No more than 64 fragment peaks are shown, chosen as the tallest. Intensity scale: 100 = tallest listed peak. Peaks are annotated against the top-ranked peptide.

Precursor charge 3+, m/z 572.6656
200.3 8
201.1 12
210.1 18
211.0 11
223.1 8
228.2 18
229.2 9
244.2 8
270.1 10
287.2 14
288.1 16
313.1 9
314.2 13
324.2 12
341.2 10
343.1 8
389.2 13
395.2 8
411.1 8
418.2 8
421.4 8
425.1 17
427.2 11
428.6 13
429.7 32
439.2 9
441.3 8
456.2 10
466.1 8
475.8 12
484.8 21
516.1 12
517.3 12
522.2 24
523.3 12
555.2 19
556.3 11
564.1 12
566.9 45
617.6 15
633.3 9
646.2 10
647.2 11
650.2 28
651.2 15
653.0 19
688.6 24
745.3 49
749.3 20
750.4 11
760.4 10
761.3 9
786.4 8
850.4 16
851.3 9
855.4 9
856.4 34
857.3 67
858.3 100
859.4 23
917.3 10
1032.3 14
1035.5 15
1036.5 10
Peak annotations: 522.2 -> y4; 650.2 -> y5; 749.3 -> y6; 850.4 -> y7; 1035.5 -> y9; 617.6 -> y10^2+; 653.0 -> y11^2+; 688.6 -> y12^2+; 745.3 -> y13^2+; 633.3 -> y5-NH3; 395.2 -> b4-NH3; 466.1 -> b5-NH3; 389.2 -> b7-H2O^2+; 313.1 -> a3; 341.2 -> b3 or b6^2+; 566.9 -> precursor-H2O^3+; 651.2 -> y5 M+1; 750.4 -> y6 M+1; 851.3 -> y7 M+1; 1036.5 -> y9 M+1
Potential peptides:
1. QVIAAK[+70.0419]NATVQTFVR 0.80
2. something unlisted 0.20
Precursor neutral mass: 1714.975 Da

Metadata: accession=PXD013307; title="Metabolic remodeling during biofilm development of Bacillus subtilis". The analysed material came from Bacillus subtilis subsp. subtilis NCIB 3610 = ATCC 6051 = DSM 10. Recorded for this sample: strain: NCIB 3610; material: pellicle biofilm cells; time: 28 h. Protease for the digest: trypsin. Which fragmentation method? HCD. MS2 resolution: low (0.5 m/z tolerance).